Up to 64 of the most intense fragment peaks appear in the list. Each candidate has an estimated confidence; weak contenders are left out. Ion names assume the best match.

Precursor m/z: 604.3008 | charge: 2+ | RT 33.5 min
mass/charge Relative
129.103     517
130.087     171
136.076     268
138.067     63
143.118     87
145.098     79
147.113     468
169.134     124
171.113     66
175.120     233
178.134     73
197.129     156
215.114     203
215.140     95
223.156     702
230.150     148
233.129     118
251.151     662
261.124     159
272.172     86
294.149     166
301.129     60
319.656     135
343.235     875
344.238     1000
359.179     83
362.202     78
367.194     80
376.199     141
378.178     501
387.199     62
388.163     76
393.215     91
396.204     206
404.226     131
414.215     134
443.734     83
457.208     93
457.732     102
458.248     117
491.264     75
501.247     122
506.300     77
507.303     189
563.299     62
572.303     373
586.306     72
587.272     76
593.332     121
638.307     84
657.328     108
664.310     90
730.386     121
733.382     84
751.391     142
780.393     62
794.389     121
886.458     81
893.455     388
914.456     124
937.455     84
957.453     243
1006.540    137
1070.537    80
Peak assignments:
ion	m/z
a2	223.16
b2	251.15
y1-18	129.10
y1	147.11
y7-64	893.46
parent-64(2+)	572.30
Y immonium	136.08
y7	957.45
b3-18	396.20
y1-17	130.09
y2	294.15
y2-64	230.15
b6	751.39
b6(2+)	376.20
y8-64	1006.54
b5(2+)	319.66
b3	414.22
b7	914.46
internal-LYHS	501.25
y5-64	593.33
y6	794.39
y6-64	730.39
y5	657.33
b7(2+)	457.73
y3	457.21
y3-64	393.22
b6-18	733.38
b5	638.31
a7	886.46
y8	1070.54
b6-18(2+)	367.19
y4-64	506.30
internal-YHS	388.16
Interpretation: HLYHSLYM(+15.99)K (almost certain, 99%)
Calculated mass: 1206.5856 Da; Error: +1.2 ppm; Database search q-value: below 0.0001; Taxon: Bombyx mori; Stretches of unproven order: none

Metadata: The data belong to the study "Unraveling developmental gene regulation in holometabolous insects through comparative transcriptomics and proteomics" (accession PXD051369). Sample species: Bombyx mori. Sample details: material: whole animal; time: pupa, day 3 post-pupation; stage: pupa. Proteolysis: trypsin. Acquisition details: instrument Orbitrap Exploris 480, fragmentation HCD.